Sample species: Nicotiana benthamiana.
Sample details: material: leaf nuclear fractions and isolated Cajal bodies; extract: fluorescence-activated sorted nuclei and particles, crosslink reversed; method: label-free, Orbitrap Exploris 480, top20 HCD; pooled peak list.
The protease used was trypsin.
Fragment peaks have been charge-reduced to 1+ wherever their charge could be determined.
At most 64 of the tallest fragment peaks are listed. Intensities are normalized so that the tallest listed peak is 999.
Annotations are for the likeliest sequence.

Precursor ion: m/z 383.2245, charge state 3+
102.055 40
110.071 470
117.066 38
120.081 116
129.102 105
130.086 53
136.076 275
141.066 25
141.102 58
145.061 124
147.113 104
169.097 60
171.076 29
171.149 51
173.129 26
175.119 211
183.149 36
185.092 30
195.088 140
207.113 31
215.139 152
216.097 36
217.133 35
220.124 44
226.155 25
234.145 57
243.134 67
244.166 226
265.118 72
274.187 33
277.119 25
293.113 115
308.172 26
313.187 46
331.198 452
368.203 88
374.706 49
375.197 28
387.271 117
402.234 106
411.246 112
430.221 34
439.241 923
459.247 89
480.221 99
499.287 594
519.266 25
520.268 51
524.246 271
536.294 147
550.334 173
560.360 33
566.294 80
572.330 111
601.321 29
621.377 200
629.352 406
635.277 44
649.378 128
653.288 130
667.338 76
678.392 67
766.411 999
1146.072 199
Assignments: y1 +K at 147.113 | y2 +S at 234.145 | y3 +P at 331.198 | y4 +A at 402.234 | y5 +P at 499.287 | b3 +RPN at 368.203 | b4 +A at 439.241 | b4++ at 220.124 | b5 +P at 536.294 | b6 +L at 649.378 | y1-H2O at 129.102 | y1-NH3 at 130.086 | y3-H2O at 313.187 | b5-NH3 at 519.266 | a4 at 411.246
Assignment: RPNAPLPAPSK
Estimated probability: 99%
Modified residues: none
Chemical formula: C51H86N16O14
Monoisotopic mass: 1146.6509 Da
Precursor mass error: +0.6 ppm
Explained intensity: 34%
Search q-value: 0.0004
Neutral mass: 1146.652 Da
Residues the ladder does not order: R1-N3